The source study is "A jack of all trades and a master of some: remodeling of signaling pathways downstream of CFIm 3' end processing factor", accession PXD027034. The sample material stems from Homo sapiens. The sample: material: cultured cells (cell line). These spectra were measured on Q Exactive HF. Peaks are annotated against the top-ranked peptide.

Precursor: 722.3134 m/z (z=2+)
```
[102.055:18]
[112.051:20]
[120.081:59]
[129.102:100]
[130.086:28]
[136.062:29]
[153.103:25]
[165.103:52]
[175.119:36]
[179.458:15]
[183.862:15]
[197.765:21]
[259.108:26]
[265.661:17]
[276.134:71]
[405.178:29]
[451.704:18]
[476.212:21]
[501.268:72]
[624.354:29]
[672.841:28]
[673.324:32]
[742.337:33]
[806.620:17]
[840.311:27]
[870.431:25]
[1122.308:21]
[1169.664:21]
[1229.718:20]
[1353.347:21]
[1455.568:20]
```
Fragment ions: -
Assignment: no reliable match
Neutral mass: 1442.612 Da